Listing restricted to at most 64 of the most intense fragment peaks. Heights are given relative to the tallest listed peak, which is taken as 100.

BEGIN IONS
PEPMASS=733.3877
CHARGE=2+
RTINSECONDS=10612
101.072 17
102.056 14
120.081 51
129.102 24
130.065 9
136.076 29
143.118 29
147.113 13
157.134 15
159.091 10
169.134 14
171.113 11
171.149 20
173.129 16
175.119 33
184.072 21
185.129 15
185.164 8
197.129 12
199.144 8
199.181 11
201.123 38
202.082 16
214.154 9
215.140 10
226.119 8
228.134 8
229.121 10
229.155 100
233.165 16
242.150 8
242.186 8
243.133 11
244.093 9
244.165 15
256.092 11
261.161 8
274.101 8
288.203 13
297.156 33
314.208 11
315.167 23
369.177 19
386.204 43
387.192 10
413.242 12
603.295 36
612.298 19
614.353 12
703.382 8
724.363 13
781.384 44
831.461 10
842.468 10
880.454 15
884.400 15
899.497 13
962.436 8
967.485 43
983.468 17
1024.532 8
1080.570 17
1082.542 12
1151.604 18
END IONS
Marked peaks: 175.12 y1+, 288.20 y2+, 724.36 y6+, 781.38 y7+, 880.45 y8+, 967.49 y9+, 1080.57 y10+, 1151.60 y11+, 202.08 b2+, 315.17 b3+, 386.20 b4+, 184.07 b2-H2O+, 297.16 b3-H2O+, 102.06 imm. E, 136.08 imm. Y
Top hit: [Carbamidomethyl]-GSIALSVGGSYELR (70%) / other (30%)
Precursor neutral mass: 1464.761 Da

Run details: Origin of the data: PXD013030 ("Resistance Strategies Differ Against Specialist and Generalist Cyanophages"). Sample details: organism: Synechococcus; treatment: cyanophage infection. The protein sample was treated with trypsin for digestion. Spectra were recorded on Q Exactive using HCD fragmentation.